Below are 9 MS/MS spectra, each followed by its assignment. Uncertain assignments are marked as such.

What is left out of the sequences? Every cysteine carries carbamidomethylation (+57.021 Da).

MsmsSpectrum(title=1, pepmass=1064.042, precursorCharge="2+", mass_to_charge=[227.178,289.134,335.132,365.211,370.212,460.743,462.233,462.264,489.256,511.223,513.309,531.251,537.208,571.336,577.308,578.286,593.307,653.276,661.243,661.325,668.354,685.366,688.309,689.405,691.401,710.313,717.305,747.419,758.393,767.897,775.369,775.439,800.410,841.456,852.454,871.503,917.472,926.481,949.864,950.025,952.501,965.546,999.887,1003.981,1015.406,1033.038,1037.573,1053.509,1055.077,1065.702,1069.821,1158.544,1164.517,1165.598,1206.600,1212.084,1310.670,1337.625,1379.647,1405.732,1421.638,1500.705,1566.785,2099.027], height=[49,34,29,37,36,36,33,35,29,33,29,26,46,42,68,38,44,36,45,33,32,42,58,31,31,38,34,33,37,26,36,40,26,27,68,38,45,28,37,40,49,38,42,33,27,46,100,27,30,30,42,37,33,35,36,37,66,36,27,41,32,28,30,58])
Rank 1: NYGLQQLCNALYLNSSLR (prob. 0.90)
Mods: only the fixed ones
Observed mass: 2126.069 Da
Peak labels: y4 (462.26), y6 (689.41), y7 (852.45), y8 (965.55), y11 (1310.67), b3 (335.13), y12-H2O (1405.73), y13-NH3++ (767.90), b12-NH3 (1421.64)

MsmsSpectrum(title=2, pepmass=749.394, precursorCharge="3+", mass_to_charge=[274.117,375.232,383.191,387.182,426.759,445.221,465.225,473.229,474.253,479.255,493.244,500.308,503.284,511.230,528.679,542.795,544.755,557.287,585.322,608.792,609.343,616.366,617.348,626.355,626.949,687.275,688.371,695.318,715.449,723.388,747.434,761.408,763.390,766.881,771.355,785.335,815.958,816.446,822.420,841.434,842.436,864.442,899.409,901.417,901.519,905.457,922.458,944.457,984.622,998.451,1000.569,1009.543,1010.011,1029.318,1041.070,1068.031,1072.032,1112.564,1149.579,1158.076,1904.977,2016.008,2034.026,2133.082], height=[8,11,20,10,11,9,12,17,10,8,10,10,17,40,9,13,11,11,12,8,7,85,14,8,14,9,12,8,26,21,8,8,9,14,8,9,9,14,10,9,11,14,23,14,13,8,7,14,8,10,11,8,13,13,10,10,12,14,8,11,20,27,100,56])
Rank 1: LVELMHPSFGFSWVLQDLK (prob. 0.90)
Mods: none
Observed mass: 2245.160 Da
Peak labels: y4 (503.28), y5 (616.37), y7 (901.52), y16 (1904.98), y17 (2034.03), y18 (2133.08), b6 (723.39), y14-NH3++ (822.42), y17-H2O (2016.01)

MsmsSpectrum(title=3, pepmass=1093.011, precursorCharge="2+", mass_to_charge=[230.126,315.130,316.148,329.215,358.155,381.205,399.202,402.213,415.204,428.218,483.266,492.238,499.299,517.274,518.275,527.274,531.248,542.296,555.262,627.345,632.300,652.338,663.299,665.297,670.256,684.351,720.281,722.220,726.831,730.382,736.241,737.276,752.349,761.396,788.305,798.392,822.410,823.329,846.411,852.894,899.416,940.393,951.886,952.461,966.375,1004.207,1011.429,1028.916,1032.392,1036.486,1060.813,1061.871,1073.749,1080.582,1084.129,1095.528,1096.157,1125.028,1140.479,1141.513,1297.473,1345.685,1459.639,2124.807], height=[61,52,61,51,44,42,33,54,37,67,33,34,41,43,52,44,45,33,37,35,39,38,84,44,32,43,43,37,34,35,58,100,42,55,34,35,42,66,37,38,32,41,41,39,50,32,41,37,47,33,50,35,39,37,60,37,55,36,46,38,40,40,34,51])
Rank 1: GQELVSGSSVTGFICPQCMK (prob. 0.90)
Mods: only the fixed ones
Observed mass: 2184.007 Da
Peak labels: y5 (663.30), y6 (823.33), y9 (1140.48), b3 (315.13), b4 (428.22), b5 (527.27), b14-NH3 (1345.69)

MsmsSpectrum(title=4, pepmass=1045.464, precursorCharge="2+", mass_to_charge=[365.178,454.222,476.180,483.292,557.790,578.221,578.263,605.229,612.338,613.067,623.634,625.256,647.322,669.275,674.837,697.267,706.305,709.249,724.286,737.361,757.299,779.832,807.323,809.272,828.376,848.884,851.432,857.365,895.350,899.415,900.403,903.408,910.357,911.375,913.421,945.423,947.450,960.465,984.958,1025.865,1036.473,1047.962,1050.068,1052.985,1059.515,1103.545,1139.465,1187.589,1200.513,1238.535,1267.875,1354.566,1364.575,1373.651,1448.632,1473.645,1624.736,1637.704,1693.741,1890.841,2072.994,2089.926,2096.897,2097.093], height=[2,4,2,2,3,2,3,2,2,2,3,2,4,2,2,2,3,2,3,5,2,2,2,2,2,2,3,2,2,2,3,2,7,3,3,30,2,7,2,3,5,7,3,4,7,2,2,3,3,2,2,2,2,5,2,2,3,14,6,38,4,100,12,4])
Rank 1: AEPVGPWSQVEGM(ox)EDWEK (prob. 0.90)
Mods: oxidation on M13
Observed mass: 2088.913 Da
Peak labels: y5 (706.31), y7 (910.36), y14 (1693.74), y16++ (945.42), b5 (454.22), b7 (737.36), y10-NH3++ (625.26), y16-CH4SO++ (913.42), precursor-H2O++ (1036.47), precursor (2089.93)

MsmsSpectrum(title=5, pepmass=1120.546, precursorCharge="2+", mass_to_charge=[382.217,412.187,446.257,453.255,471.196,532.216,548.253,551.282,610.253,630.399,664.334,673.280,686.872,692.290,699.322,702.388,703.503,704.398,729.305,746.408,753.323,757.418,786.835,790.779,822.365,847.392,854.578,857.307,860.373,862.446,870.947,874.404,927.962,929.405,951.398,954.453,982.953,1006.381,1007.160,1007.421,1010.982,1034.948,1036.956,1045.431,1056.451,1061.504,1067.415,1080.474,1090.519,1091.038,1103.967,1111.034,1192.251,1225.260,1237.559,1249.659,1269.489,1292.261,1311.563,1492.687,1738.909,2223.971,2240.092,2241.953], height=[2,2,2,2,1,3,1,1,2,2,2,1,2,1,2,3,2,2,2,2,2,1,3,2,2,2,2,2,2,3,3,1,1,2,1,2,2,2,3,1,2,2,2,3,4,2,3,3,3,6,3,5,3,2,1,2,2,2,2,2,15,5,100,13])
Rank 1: WAEDPHSQGGFVVQPPLYGR (prob. 0.60); alternatively none of these (prob. 0.40)
Observed mass: 2239.077 Da
Peak labels: y6 (702.39), y16 (1738.91), b8 (951.40), b12 (1311.56), precursor (2240.09)

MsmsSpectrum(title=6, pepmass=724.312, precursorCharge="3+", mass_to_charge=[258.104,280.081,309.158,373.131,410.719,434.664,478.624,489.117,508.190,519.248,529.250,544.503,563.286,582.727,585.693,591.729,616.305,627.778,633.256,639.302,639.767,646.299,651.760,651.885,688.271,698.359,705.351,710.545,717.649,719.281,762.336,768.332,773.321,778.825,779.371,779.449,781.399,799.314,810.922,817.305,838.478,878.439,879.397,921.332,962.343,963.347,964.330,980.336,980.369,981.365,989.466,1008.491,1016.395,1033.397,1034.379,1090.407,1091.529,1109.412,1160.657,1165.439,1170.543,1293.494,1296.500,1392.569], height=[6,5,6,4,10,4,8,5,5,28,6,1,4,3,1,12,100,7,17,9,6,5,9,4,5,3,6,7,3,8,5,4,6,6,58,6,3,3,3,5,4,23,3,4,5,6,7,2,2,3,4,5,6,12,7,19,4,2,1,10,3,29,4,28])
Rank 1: ENECHFYAGGQVYPGEASR (prob. 0.90)
Mods: only the fixed ones
Observed mass: 2169.914 Da
Peak labels: y5 (519.25), y6 (616.31), y7 (779.37), y8 (878.44), b3 (373.13), b6 (817.31), b7 (980.37), b10 (1165.44), b11 (1293.49), b12 (1392.57), y7-NH3 (762.34), y9-NH3 (989.47), b7-H2O (962.34), b7-NH3 (963.35), b8-H2O (1033.40), b8-NH3 (1034.38), b9-H2O (1090.41), b12-NH3++ (688.27)

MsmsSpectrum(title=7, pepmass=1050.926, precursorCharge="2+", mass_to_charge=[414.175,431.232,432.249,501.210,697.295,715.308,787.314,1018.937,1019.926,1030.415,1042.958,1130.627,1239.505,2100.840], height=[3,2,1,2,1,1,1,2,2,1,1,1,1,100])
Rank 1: HEFSVDM(ox)TCEGCAEAVSR (prob. 0.90)
Mods: oxidation on M7
Observed mass: 2099.837 Da
Peak labels: y4 (432.25), y11 (1239.51), b3 (414.18), b4 (501.21), b6 (715.31), b6-H2O (697.30), precursor (2100.84)

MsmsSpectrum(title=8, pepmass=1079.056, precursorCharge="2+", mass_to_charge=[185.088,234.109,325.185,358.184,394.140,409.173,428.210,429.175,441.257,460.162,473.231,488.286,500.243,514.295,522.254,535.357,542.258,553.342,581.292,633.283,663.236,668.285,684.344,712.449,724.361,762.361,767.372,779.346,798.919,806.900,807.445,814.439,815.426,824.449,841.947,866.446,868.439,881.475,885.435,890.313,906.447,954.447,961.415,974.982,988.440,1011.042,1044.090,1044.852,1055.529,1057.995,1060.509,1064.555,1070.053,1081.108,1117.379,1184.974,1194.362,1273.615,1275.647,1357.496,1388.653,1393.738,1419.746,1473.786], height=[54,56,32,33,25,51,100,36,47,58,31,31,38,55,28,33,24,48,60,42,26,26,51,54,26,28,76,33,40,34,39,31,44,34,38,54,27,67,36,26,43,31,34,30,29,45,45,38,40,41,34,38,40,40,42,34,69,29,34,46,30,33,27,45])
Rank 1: DGAIANAATVLTNMATQEPLR (prob. 0.90)
Mods: none
Observed mass: 2156.097 Da
Peak labels: y4 (514.30), y7 (814.44), y13 (1473.79), b5 (428.21), b6 (542.26), b8 (684.34), b9-H2O (767.37), b10-H2O (866.45), precursor-H2O++ (1070.05)

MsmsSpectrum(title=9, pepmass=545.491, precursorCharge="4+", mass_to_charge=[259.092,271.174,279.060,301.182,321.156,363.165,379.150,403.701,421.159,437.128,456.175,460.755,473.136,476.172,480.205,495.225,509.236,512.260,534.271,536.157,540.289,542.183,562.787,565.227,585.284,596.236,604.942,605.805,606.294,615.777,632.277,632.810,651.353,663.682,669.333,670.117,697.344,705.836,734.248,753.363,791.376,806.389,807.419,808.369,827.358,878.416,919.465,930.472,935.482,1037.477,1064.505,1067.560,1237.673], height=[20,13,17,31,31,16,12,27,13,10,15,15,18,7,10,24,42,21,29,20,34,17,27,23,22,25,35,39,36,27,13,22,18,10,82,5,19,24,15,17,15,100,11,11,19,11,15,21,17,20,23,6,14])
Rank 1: (pyro)-QAWHVWQQDEPQSQWDK (prob. 0.50); alternatively none of these (prob. 0.50)
Observed mass: 2177.935 Da
Peak labels: y8++ (509.24), b6 (791.38)

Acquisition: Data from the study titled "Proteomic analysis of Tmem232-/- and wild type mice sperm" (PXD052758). The sample was prepared from Mus musculus. Peptides were produced with trypsin as the protease. Which instrument? timsTOF Pro. Charge deconvolution was applied to those fragments whose charge was readable.